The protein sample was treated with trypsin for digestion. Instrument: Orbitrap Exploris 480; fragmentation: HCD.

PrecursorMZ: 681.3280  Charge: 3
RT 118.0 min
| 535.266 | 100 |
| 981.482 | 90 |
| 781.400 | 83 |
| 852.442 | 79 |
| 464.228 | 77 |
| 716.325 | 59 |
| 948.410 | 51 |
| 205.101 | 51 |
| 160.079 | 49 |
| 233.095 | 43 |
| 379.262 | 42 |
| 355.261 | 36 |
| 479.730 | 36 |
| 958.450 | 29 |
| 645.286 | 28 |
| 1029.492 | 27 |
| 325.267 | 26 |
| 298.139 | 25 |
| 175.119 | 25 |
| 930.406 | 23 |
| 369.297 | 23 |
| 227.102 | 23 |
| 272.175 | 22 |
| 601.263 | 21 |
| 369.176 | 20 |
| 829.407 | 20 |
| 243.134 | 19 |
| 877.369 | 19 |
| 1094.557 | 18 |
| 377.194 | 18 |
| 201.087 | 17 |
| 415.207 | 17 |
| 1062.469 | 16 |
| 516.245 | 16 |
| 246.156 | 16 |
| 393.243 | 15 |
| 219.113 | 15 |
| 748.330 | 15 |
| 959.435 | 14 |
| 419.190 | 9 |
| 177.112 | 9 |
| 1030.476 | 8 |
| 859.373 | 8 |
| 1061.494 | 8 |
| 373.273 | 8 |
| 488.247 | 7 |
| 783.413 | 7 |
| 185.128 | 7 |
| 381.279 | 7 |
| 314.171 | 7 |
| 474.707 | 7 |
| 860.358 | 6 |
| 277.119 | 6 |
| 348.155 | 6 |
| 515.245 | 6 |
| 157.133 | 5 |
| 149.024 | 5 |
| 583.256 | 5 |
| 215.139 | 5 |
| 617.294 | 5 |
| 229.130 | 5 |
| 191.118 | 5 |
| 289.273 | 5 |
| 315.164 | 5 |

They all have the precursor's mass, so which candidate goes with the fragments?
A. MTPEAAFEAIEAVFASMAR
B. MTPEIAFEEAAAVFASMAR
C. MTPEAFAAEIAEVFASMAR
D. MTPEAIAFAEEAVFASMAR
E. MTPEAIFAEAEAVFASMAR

A, which is MTPEAAFEAIEAVFASMAR. Matched fragment ions of the b and y series: 15 for A, 8 for B, 12 for C, 10 for D and 10 for E.

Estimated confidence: 0.99
Fragment matches: 157.133 (internal-AI-28) | 175.119 (y1) | 185.128 (internal-AI) | 191.118 (internal-AF-28) | 201.087 (internal-EA) | 205.101 (a2) | 215.139 (internal-IE-28) | 219.113 (internal-AF) | 227.102 (internal-PE) | 229.130 (y2-17) | 233.095 (b2) | 243.134 (internal-IE) | 246.156 (y2) | 277.119 (internal-FE) | 298.139 (internal-PEA) | 314.171 (internal-EAI) | 348.155 (internal-AFE) | 369.176 (internal-PEAA) | 377.194 (y3) | 419.190 (internal-EAAF) | 464.228 (y4) | 516.245 (internal-PEAAF) | 535.266 (y5) | 583.256 (b6-18) | 601.263 (b6) | 645.286 (internal-PEAAFE) | 748.330 (b7) | 781.400 (y7) | 852.442 (y8) | 877.369 (b8) | 930.406 (b9-18) | 948.410 (b9) | 981.482 (y9) | 1061.494 (b10) | 1094.557 (y10)